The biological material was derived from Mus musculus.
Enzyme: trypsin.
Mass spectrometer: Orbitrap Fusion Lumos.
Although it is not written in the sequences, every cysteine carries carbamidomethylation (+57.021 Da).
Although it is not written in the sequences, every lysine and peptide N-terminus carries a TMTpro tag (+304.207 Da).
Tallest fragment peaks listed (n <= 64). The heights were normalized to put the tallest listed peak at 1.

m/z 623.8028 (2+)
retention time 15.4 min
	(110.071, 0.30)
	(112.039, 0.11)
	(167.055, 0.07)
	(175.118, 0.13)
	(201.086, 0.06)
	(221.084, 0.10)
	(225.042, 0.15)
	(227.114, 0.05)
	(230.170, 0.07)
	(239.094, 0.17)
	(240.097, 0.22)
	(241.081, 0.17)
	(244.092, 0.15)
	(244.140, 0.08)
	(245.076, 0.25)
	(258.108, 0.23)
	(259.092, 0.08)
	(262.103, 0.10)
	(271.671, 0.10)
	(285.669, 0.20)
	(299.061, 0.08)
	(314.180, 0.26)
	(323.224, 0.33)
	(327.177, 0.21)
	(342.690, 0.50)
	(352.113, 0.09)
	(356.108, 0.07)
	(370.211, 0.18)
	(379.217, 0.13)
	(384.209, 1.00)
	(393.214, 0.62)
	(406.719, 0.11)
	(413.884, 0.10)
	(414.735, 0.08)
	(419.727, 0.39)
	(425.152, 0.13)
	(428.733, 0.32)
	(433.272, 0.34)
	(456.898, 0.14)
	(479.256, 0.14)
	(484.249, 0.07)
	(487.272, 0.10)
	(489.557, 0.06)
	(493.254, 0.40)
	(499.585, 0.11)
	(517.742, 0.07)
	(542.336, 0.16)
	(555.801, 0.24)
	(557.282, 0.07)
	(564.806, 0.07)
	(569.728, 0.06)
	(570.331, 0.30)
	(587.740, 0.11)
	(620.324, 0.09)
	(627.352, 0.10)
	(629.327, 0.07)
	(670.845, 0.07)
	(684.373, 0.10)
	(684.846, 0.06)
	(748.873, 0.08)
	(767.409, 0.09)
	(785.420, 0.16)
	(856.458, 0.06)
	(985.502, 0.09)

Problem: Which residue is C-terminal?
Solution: The residue is aspartate (D).

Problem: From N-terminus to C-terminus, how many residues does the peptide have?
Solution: It contains 10 residues.

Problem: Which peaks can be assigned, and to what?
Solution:
- imm H, 110.071
- int AE, 201.086
- int EQ-H2O, 240.097
- y2-H2O+, 244.092
- y2-NH3+, 245.076
- int EQ, 258.108
- y2+, 262.103
- b5++, 342.690
- b6-H2O++, 384.209
- b6++, 393.214
- b7-H2O++, 419.727
- b7++, 428.733
- b2+, 433.272
- b8-H2O++, 484.249
- b8++, 493.254
- a3+, 542.336
- b9++, 557.282
- b3+, 570.331
- b4+, 627.352
- b5+, 684.373
- b6-H2O+, 767.409
- b6+, 785.420
- b7+, 856.458
- b8+, 985.502

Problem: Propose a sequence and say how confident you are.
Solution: GAHGGTAEQD (prob. 0.99)

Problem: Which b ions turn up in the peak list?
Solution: b2, b3, b4, b5, b6, b7, b8 and b9.